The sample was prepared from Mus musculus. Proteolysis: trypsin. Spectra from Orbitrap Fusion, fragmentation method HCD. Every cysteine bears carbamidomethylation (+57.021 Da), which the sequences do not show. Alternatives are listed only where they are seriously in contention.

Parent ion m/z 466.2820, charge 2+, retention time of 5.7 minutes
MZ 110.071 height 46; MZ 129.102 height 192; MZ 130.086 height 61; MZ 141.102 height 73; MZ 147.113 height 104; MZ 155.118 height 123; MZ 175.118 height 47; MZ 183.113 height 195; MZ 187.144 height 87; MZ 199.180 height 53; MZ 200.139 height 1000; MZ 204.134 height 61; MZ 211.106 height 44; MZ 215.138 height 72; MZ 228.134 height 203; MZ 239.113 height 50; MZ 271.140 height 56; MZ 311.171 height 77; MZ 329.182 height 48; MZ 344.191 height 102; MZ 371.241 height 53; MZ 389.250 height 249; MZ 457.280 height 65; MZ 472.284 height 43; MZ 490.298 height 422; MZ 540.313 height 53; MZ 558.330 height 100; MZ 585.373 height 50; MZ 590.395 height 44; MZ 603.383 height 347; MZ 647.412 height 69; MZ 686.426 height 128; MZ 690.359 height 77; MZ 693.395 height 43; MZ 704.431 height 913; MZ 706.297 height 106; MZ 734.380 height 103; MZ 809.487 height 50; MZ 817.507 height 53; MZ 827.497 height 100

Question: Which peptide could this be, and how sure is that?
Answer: NLTLTK(gg)K - 99%

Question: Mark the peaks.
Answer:
129.10,y1-H2O
130.09,y1-NH3
147.11,y1
187.14,int. LT-CO
200.14,a2
211.11,b2-NH3
215.14,int. LT
228.13,b2
311.17,b3-H2O
329.18,b3
344.19,int. TK(gg)
371.24,y2-H2O
389.25,y2
457.28,parent-H2O++
472.28,y3-H2O
490.30,y3
585.37,y4-H2O
603.38,y4
704.43,y5
817.51,y6

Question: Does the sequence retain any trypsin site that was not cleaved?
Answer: No missed cleavages.

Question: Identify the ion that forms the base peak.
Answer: Assignment for m/z 200.139: a2, i.e. the first 2 residues (NL), charge 1+, minus CO.